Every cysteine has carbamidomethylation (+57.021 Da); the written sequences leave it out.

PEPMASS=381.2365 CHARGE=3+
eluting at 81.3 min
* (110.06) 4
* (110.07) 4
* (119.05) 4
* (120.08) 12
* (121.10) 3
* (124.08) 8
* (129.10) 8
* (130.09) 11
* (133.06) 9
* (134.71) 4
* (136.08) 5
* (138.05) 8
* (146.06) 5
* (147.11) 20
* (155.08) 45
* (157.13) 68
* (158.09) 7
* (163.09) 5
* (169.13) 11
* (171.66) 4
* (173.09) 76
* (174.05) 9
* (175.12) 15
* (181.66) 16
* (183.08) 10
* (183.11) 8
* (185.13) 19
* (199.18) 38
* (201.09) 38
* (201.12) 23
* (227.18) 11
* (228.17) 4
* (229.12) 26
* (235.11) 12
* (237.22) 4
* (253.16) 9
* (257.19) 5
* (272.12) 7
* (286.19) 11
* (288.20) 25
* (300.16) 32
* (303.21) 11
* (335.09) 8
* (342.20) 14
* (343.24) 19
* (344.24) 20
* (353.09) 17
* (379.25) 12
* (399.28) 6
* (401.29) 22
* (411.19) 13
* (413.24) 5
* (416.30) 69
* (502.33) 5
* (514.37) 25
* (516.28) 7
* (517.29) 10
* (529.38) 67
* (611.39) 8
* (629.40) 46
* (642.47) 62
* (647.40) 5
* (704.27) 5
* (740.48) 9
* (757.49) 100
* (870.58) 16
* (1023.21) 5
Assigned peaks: y1 147.11 | y2 303.21 | y3 416.30 | y4 529.38 | y5 642.47 | y6 757.49 | y6(2+) 379.25 | y7 870.58 | b2 201.09 | b3 272.12 | y1-18 129.10 | y1-17 130.09 | y2-17 286.19 | y3-17 399.28 | y6-17 740.48 | b2-18 183.08 | a2 173.09 | internal AL-28 157.13 | internal AL 185.13 | internal LI-28 199.18 | internal LD-28 201.12 | internal LI 227.18 | internal LD 229.12 | internal ALD 300.16 | internal LDL 342.20 | internal ALDL 413.24
ID: AEALDLILRK
Match confidence: confident
Modified residues: none; Elemental formula: C51H92N14O15; Precursor error: +0.9 ppm; Explained intensity: 62%; Cleavages seen: 8 of 9; Protein: GTP cyclohydrolase 1 (folE, P9WN57); Protein positions: 193-202; Taxon: Mycobacterium tuberculosis

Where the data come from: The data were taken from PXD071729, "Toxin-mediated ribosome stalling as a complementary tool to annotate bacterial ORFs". The sample analysed here came from Mycobacterium tuberculosis H37Rv. The study uses induction of the ribosome-stalling toxin VapC4 in Mycobacterium tuberculosis to find newly synthesized proteins and help annotate open reading frames. A vapC4 expression plasmid was induced (or not) with anhydrotetracycline in a parental strain and a vapBC4 deletion strain, and nascent proteins were labelled and enriched. Peptides were produced with trypsin as the protease. Mass spectrometer used: Orbitrap Eclipse.